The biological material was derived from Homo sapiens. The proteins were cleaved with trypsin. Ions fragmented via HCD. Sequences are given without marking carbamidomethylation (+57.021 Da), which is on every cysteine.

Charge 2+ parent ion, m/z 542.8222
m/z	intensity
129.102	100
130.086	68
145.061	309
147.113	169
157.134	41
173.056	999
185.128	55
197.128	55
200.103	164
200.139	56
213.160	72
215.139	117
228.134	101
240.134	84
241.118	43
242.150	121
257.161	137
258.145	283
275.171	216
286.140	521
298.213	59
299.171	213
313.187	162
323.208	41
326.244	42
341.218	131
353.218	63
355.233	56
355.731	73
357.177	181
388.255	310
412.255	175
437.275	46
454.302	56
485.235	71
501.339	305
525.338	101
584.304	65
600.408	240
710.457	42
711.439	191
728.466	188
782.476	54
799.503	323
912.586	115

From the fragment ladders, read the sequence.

Precursor: m/z 542.8222; charge: 2+; neutral mass: 1083.630 Da.

Reading from the C-terminal end, the y series starts at water plus a proton (19.018):
y1 147.113: +128.095 = K
y2 275.171: +128.058 = Q
y3 388.255: +113.084 = L/I
y4 501.339: +113.084 = L/I
y5 600.408: +99.069 = V
y6 728.466: +128.058 = Q
y7 799.503: +71.037 = A
y8 912.586: +113.083 = L/I
MH+ exceeds the last y ion by 172.05, corresponding to a gap (could be D + G, in either order)

With a proton (1.007) as the starting point, the b ladder from the N-terminus reads:
b? 173.056: +172.049 = a gap (could be D + G, in either order)
b? 286.140: +113.084 = L/I
b? 357.177: +71.037 = A
b? 485.235: +128.058 = Q
b? 584.304: +99.069 = V

These steps get as far as <172.049>LAQVLLQK, leaving the gaps open. Each L may be isoleucine.

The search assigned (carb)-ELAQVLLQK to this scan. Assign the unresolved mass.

(carb)-E weighs 172.048, for the gap of 172.049.
Peptide mass: 1083.629 Da (calculated).

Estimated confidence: almost certain
Peak assignments: 129.102 = y1-H2O; 130.086 = y1-NH3; 145.061 = a1; 147.113 = y1; 157.134 = int. LA-CO; 173.056 = b1; 185.128 = int. LA; 200.103 = int. AQ; 200.139 = int. QV-CO; 213.160 = int. VL; 228.134 = int. QV; 242.150 = int. LQ; 257.161 = y2-H2O; 258.145 = a2; 275.171 = y2; 286.140 = b2; 299.171 = int. AQV; 313.187 = int. LAQ; 326.244 = int. VLL; 341.218 = int. QVL; 355.233 = int. LLQ; 357.177 = b3; 388.255 = y3; 412.255 = int. LAQV; 454.302 = int. QVLL; 485.235 = b4; 501.339 = y4; 584.304 = b5; 600.408 = y5; 711.439 = y6-NH3; 728.466 = y6; 782.476 = y7-NH3; 799.503 = y7; 912.586 = y8